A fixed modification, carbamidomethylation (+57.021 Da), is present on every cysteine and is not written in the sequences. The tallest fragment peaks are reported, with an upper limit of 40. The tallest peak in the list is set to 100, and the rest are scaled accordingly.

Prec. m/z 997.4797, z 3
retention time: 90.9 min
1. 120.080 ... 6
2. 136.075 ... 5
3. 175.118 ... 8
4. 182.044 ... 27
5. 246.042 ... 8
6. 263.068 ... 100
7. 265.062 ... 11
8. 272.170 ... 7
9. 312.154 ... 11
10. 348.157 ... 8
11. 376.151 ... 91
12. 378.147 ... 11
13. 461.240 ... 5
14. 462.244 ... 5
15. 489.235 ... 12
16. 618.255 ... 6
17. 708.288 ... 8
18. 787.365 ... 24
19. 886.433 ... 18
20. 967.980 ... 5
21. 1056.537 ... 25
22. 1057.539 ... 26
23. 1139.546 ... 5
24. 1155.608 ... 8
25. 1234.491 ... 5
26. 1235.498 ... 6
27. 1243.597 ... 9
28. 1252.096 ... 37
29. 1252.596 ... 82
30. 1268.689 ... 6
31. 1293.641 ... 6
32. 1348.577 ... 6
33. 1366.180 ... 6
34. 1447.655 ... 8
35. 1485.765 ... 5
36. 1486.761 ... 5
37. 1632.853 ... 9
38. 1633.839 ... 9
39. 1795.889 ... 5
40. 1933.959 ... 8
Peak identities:
263.07 → b2
376.15 → b3
1057.54 → y10 M+1
1056.54 → y10
787.37 → y7
886.43 → y8
489.24 → b4
312.15 → b3-CH4SO
175.12 → y1
1155.61 → y11
348.16 → a3
1268.69 → y12
120.08 → Imm-F
136.08 → Imm-Y
461.24 → a4
Proposed peptide: DM[Oxidation]LLPEGATDHYFTDLVGLVSTSHAER (fairly high)
Modifications: oxidation on M2
Monoisotopic mass: 2989.4128 Da
Mass error: +1.5 ppm
Share of listed intensity explained: 54%
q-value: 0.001
Protein: Dolichyl-diphosphooligosaccharide--protein glycosyltransferase subunit 1 (OST1, P41543)
Organism: Saccharomyces cerevisiae

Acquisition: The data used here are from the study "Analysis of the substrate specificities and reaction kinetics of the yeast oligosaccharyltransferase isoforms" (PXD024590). The biological material was derived from Saccharomyces cerevisiae. The study compares the two isoforms of the yeast oligosaccharyltransferase complex, containing either Ost3p or Ost6p, purified from engineered strains that express only one isoform. Mass spectrometry of the purified complexes measured glycosylation site occupancy (after EndoH treatment) and site-specific glycan profiles on the complex glycoproteins Stt3p, Wbp1p and Ost1p. Kinetic assays with synthetic peptides and lipid-linked oligosaccharides were done separately by UPLC. The sample: strain: BY4742 derivative; material: purified oligosaccharyltransferase complex; genotype: OST3 complex only (ost6 deletion, OST3 overexpression, OST4-1D4 tag); extract: tryptic peptides, EndoH deglycosylated. Cleaved with trypsin. Data were collected with HCD fragmentation on Q Exactive.